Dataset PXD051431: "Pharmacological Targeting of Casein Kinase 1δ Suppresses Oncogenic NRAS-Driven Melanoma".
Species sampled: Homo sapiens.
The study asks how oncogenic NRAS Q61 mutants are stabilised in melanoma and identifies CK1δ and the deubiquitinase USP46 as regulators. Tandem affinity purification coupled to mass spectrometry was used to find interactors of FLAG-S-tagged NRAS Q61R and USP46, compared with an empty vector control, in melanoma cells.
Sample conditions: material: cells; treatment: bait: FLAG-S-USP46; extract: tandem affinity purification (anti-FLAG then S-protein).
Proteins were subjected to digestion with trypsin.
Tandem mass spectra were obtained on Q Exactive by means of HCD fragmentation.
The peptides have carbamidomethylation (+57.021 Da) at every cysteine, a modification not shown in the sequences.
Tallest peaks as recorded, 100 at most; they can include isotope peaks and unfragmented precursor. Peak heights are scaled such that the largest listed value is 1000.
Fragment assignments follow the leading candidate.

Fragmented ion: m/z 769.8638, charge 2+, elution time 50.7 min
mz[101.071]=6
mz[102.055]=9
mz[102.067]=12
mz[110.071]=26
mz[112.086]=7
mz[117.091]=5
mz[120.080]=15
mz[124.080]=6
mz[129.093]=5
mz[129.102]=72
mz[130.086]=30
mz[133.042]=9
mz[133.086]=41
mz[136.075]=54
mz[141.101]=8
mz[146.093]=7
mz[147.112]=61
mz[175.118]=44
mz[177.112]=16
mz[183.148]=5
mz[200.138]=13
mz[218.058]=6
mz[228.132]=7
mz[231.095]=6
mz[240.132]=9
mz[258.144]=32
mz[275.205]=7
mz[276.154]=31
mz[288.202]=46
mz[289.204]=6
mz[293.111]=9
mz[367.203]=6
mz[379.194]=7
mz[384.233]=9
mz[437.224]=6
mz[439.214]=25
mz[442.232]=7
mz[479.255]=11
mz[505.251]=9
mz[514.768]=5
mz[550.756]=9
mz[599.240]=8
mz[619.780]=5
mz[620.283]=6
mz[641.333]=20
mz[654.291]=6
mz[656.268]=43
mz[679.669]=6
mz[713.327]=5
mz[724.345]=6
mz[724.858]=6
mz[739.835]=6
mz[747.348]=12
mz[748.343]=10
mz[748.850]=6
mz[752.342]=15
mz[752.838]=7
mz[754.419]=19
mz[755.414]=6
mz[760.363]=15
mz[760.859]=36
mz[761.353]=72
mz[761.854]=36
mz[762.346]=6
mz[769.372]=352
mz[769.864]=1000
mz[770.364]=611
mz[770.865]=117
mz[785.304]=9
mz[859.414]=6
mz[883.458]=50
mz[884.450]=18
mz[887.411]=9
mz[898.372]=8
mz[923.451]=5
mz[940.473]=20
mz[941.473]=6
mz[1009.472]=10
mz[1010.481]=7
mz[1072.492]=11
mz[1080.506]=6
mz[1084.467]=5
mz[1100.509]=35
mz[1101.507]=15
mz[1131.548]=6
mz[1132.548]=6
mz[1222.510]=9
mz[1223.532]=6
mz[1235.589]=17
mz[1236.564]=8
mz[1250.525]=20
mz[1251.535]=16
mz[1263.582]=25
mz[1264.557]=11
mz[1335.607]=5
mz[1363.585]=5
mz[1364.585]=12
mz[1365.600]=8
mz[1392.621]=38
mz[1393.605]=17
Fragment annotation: 147.11 (y1) | 276.15 (y2) | 439.21 (y3) | 599.24 (y4) | 656.27 (y5) | 785.30 (y6) | 228.13 (b2) | 384.23 (b3) | 641.33 (b5) | 754.42 (b6) | 883.46 (b7) | 442.23 (b7(2+)) | 940.47 (b8) | 1100.51 (b9) | 550.76 (b9(2+)) | 1263.58 (b10) | 1392.62 (b11) | 129.10 (y1-H2O) | 130.09 (y1-NH3) | 258.14 (y2-H2O) | 367.20 (b3-NH3) | 923.45 (b8-NH3) | 200.14 (a2) | 760.86 (p-H2O(2+)) | 761.35 (p-NH3(2+)) | 769.86 (p(2+)) | 218.06 (int(GC)) | 293.11 (int(YE)) | 101.07 (imm. Q) | 102.06 (imm. E) | 112.09 (imm. R-NH3) | 133.04 (imm. C(cam)) | 136.08 (imm. Y) | 761.85 (p-NH3(2+) isotope) | 770.36 (p(2+) isotope) | 770.87 (p(2+) 2nd isotope) | 941.47 (b8 isotope) | 1101.51 (b9 isotope)
Match: NLRQELEGCYEK
Match confidence: 99%
Modifications: only the fixed ones
Calculated monoisotopic mass: 1537.7195 Da
Share of listed intensity explained: 72%
Bond coverage: 9 of 11
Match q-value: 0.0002
From protein: Angiomotin (AMOT, Q4VCS5)
Protein's organism: Homo sapiens
Observed mass: 1537.713 Da